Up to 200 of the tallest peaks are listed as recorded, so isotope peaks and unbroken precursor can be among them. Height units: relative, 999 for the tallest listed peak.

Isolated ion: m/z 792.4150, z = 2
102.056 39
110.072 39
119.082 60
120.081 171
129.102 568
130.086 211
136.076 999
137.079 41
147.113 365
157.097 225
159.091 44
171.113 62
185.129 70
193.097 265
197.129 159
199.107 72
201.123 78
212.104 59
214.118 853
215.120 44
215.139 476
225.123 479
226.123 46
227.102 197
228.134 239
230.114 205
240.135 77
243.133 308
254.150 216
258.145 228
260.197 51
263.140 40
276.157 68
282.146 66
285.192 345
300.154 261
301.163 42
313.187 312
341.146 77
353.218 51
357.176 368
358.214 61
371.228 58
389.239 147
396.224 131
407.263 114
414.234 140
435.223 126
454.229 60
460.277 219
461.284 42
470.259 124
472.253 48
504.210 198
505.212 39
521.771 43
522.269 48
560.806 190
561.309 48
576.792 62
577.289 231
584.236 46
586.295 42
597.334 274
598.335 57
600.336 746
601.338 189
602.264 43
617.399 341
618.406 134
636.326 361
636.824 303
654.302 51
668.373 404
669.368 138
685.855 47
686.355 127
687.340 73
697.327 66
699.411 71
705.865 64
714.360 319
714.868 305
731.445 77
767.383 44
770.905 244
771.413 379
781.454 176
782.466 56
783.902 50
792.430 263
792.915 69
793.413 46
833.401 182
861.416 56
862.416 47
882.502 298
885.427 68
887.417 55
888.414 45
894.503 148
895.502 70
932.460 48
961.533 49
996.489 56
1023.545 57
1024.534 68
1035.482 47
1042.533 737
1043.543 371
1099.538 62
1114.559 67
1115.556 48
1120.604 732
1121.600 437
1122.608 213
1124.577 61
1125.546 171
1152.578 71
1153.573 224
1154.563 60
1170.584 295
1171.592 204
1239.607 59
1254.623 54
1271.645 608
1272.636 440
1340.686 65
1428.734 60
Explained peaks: 214.118 b2, 1042.533 y9, 1271.645 y11, 129.102 a1, 225.123 int LE-H2O, 215.139 int TI, 668.373 y6, 1043.543 y9 iso1, 147.113 y1, 636.326 y11++, 285.192 a3, 313.187 b3, 243.133 int LE, 636.824 y11++ iso1, 882.502 y8, 1170.584 y10, 597.334 y5, 577.289 y10-NH3++, 258.145 y2-H2O, 157.097 b1, 1153.573 y10-NH3, 460.277 y4, 130.086 y1-NH3, 230.114 int TQ, 1171.592 y10 iso1, 781.454 y7, 197.129 int TI-H2O, 389.239 y3, 414.234 b4, 396.224 b4-H2O, 201.123 int VT, 1152.578 y10-H2O, 185.129 int IA, 276.157 y2, 576.792 y10-H2O++, 212.104 int TQ-H2O, 371.228 y3-H2O, 598.335 y5 iso1, 1254.623 y11-NH3, 783.902 prec-NH3++, 522.269 y9++ iso1, 685.855 y12++, 215.120 b2 iso1, 521.771 y9++, 461.284 y4 iso1, 110.072 H immonium, 102.056 E immonium
ID: [Carbamyl]-LGVTQC[Carbamidomethyl]TIAHALEK
Probability: 90%
Mods: carbamylation on the N-terminus and carbamidomethylation on C6
Elemental formula: C67H114N20O22S
Calculated monoisotopic mass: 1582.8137 Da
Bond coverage: 13 of 13
Precursor neutral mass: 1582.815 Da
Residues whose order the peaks leave open: none

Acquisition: The protease here was trypsin. Spectra were acquired on Q Exactive.